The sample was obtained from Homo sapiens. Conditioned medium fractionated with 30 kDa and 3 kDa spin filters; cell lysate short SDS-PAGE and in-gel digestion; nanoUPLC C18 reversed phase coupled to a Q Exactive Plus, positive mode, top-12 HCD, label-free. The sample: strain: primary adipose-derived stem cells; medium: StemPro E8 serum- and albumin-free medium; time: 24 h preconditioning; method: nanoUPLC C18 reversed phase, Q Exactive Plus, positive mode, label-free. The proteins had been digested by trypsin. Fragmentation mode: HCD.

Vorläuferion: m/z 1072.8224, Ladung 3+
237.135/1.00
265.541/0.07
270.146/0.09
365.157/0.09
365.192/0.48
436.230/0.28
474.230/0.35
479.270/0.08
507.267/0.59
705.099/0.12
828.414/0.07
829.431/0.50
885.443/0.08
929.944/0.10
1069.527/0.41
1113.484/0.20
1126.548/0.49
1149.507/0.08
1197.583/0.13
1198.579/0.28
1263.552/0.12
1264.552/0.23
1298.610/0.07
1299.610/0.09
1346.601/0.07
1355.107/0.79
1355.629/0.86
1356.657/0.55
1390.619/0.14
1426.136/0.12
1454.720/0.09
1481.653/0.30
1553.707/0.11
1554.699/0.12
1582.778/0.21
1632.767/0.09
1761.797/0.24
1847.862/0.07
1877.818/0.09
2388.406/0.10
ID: VHQAAPLSDAPHDDAHGNFQYDHEAFLGR at M+1, probable, 90%
Intensity explained: 55%
Bond coverage: 8 of 28
From protein: Reticulocalbin-3 (RCN3, Q96D15)
Protein positions: 34-62
Protein's organism: Homo sapiens
Neutral mass: 3215.445 Da (M+1 peak)
Residues whose order the peaks leave open: V1-H2, P6-A10, P11-D14, A15-H16, G17-D22, H23-R29
Assignments: {"b2": 237.135, "y24++": 1355.107, "b5": 507.267, "y7": 829.431, "b3": 365.192, "b11-H2O": 1069.527, "y27-NH3++": 1481.653, "b4": 436.230, "y15": 1761.797, "y19++": 1113.484, "y25++": 1390.619, "y26++": 1426.136, "y13 M+1": 1554.699, "y13": 1553.707, "a5": 479.270, "y24-NH3++": 1346.601}